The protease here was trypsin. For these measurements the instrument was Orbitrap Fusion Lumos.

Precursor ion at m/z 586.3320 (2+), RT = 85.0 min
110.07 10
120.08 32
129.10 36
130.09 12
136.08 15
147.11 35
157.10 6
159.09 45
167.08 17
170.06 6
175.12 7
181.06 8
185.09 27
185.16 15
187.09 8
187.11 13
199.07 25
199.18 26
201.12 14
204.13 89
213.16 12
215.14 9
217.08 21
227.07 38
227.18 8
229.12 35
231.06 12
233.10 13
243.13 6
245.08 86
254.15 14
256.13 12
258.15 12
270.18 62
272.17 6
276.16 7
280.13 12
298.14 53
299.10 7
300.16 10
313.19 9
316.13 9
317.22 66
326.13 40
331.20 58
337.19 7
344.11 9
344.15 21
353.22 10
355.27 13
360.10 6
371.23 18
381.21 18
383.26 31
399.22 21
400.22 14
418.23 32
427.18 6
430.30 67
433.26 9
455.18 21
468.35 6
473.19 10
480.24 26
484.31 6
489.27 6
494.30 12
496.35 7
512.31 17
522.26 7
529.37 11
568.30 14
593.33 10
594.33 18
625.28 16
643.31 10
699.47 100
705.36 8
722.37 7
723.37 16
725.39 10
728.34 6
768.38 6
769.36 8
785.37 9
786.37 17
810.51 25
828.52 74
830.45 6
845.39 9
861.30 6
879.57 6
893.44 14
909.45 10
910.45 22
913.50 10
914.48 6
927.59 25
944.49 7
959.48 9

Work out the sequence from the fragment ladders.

From precursor m/z 586.3320 and charge 2+, the neutral mass comes to 1170.649 Da.

y series, C-terminal end first, starting from the mass of water plus a proton (19.018):
y1 147.11: +128.09 = K
y2 204.13: +57.02 = G
y3 317.22: +113.09 = L/I
y4 430.30: +113.08 = L/I
y5 529.37: +99.07 = V
y7 699.47: +170.10 = a gap that may be A + V, or G + L/I (this step gives no order)
y8 828.52: +129.05 = E
y9 927.59: +99.07 = V
The whole peptide (MH+) lies 244.07 above the last y ion, matching a gap that may be D + E (this step gives no order)

With a proton (1.007) as the starting point, the b ladder from the N-terminus reads:
b2 245.08: +244.07 = a gap that may be D + E, or M(+15.99) + P (this step gives no order)
b3 344.15: +99.07 = V
b4 473.19: +129.04 = E

Partial sequence: {244.07}VE{170.10}VLLGK. L is written for L/I.

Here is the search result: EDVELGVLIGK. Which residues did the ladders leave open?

244.07 Da is ED, whose residues add up to 244.070.
170.10 Da is LG, whose residues add up to 170.106.
Peptide mass: 1170.650 Da (calculated).

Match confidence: 0.99
Annotation: 129.10 (y1-18); 130.09 (y1-17); 147.11 (y1); 187.11 (y2-17); 204.13 (y2); 217.08 (a2); 227.07 (b2-18); 245.08 (b2); 270.18 (int LGV); 300.16 (int ELG); 317.22 (y3); 326.13 (b3-18); 344.15 (b3); 383.26 (int LGVL); 399.22 (int VELG); 430.30 (y4); 455.18 (b4-18); 473.19 (b4); 529.37 (y5); 625.28 (b6-18); 699.47 (y7); 810.51 (y8-18); 828.52 (y8); 927.59 (y9)